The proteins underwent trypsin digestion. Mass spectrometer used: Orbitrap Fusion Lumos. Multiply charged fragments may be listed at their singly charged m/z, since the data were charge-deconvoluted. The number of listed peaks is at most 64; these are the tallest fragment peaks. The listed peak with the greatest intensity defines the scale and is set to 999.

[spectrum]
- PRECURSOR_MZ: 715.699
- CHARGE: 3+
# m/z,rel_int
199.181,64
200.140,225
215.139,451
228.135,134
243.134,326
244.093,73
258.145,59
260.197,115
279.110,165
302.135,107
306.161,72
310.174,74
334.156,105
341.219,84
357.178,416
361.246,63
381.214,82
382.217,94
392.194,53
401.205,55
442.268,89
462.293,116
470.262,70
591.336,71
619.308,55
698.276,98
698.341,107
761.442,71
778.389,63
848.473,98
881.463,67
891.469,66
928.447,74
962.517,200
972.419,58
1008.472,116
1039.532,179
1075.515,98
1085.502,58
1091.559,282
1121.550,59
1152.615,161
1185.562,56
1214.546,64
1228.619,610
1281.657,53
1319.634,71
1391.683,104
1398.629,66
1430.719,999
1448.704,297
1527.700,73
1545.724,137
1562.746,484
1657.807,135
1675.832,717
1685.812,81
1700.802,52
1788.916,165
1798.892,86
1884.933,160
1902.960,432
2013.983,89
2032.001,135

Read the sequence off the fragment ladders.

Neutral mass 2144.075 Da (precursor m/z 715.699, 3+).

y ladder (C-terminus first), start = water + proton (19.018):
y2 260.197: +241.179 = possibly K + L/I (order not shown)
y3 361.246: +101.049 = T
y4 462.293: +101.047 = T
y5 591.336: +129.043 = E
y7 761.442: +170.106 = possibly A + V, or G + L/I (order not shown)
y8 848.473: +87.031 = S
y9 962.517: +114.044 = N
y10 1091.559: +129.042 = E
y11 1228.619: +137.060 = H
y12 1391.683: +163.064 = Y
y13 1448.704: +57.021 = G
y14 1562.746: +114.042 = N
y15 1675.832: +113.086 = L/I
y16 1788.916: +113.084 = L/I
y17 1902.960: +114.044 = N
y18 2032.001: +129.041 = E
From the final y ion to the full peptide (MH+): 113.08 = L/I

From a start of one proton (1.007), the b ions read from the N-terminal end:
b2 243.134: +242.127 = possibly E + L/I, or K + N (order not shown)
b3 357.178: +114.044 = N
b4 470.262: +113.084 = L/I

From these steps alone: LENLLNGYHENS<gap 170.106>ETT<gap 241.179>. Read L as L or I.

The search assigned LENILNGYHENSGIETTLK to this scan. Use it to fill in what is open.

170.106 Da is GI, whose residues add up to 170.106.
241.179 Da is LK, whose residues add up to 241.179.
The peptide's calculated mass is 2144.075 Da.

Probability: 99%
Fragment matches: internal NI-CO (200.14), a2 (215.14), internal NI (228.14), b2 (243.13), internal EN (244.09), internal SGI (258.15), y2 (260.20), internal NIL (341.22), b3 (357.18), y3 (361.25), internal GIET (401.21), a4 (442.27), y4 (462.29), b4 (470.26), y5 (591.34), y7 (761.44), y8 (848.47), y9 (962.52), y10 (1091.56), y11 (1228.62), y12 (1391.68), y13 (1448.70), y14-NH3 (1545.72), y14 (1562.75), y15-H2O (1657.81), y15 (1675.83), y16 (1788.92), y17-H2O (1884.93), y17 (1902.96), y18-H2O (2013.98), y18 (2032.00)